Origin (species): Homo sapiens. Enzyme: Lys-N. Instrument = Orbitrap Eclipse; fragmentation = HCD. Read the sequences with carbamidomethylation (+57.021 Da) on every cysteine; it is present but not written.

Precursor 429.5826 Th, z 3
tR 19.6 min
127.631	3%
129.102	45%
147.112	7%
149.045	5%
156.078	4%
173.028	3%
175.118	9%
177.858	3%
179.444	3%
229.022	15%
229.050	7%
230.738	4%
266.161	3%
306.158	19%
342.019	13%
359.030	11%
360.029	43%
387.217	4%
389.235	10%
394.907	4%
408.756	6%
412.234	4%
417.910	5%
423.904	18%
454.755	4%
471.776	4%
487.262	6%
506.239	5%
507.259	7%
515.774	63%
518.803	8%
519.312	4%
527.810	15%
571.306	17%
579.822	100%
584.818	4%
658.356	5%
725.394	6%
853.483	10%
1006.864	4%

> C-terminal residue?
It is arginine (R).

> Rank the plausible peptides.
KKGPRTIAEMR - 99%

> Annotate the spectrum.
m/z 129.102: b2++
m/z 175.118: y1
m/z 306.158: y2
m/z 423.904: precursor-NH3+++
m/z 487.262: y8++
m/z 506.239: y4
m/z 507.259: y9-NH3++
m/z 515.774: y9++
m/z 571.306: y10-NH3++
m/z 579.822: y10++

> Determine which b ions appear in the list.
b2.

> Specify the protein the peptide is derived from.
Auxilin (DNAJC6, O75061), residues 797 to 807.

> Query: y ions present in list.
y1, y2, y4, y8, y9 and y10.

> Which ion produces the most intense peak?
The ion at m/z 579.822 is y10++, corresponding to the last 10 residues (KGPRTIAEMR), charge 2+.